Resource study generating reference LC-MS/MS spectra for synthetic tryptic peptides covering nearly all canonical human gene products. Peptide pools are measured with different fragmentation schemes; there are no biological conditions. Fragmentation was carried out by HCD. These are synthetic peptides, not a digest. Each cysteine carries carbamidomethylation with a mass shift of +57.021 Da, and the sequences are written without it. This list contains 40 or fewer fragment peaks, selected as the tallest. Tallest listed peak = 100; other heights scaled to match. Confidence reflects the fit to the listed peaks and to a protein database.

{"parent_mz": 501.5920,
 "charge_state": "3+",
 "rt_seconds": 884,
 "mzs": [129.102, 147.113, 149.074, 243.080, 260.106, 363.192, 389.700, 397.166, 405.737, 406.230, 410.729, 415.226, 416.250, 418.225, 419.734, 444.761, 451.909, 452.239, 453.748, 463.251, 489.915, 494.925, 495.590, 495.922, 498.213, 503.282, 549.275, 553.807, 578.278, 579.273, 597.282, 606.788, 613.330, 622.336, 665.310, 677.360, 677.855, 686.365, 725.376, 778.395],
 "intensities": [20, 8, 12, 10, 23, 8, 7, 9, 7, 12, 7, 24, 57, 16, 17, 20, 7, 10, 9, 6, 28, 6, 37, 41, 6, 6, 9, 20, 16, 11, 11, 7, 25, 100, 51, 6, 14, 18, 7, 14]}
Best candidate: MQHTVKISGDASTK, probability 0.99
Mods: none; Molecular formula: C62H107N19O22S; Mass error: -1.1 ppm; Bond coverage: 10 of 13; Observed mass: 1501.754 Da; Stretches of unproven order: G9-D10, A11-T13
Ion assignments: 147.113 = y1 | 406.230 = y4 | 578.278 = y6 | 665.310 = y7 | 778.395 = y8 | 389.700 = y8(2+) | 453.748 = y9(2+) | 503.282 = y10(2+) | 553.807 = y11(2+) | 622.336 = y12(2+) | 415.226 = y12(3+) | 686.365 = y13(2+) | 260.106 = b2 | 397.166 = b3 | 498.213 = b4 | 597.282 = b5 | 725.376 = b6 | 363.192 = b6(2+) | 419.734 = b7(2+) | 463.251 = b8(2+) | 549.275 = b10(2+) | 129.102 = y1-H2O | 613.330 = y12-H2O(2+) | 677.360 = y13-H2O(2+) | 677.855 = y13-NH3(2+) | 243.080 = b2-NH3 | 579.273 = b5-H2O | 410.729 = b7-H2O(2+) | 495.590 = precursor-H2O(3+) | 495.922 = precursor-NH3(3+)